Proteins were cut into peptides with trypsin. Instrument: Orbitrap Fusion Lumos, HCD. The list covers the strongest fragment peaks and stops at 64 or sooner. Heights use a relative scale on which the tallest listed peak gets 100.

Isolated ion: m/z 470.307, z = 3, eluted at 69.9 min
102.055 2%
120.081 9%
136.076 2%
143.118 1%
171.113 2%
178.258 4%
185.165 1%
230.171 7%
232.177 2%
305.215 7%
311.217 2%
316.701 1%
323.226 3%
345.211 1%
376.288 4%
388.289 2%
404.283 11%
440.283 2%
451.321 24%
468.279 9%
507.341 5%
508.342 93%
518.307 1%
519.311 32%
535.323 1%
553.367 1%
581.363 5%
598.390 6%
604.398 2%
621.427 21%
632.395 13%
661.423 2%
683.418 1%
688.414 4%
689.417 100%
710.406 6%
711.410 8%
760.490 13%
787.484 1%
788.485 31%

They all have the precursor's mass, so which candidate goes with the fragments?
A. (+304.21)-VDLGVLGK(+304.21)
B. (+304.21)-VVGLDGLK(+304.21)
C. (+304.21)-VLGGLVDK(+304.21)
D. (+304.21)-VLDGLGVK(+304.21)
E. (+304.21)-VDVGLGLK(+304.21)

Chosen: A ((+304.21)-VDLGVLGK(+304.21)).

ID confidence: 99%
Annotated peaks: 451.321 y1, 508.342 y2, 621.427 y3, 311.217 y3++, 404.283 b1, 519.311 b2, 632.395 b3, 689.417 b4, 788.485 b5, 760.490 y5-NH3, 376.288 a1, 604.398 a3, 661.423 a4, 143.118 int LG-CO, 171.113 int LG, 305.215 whole tag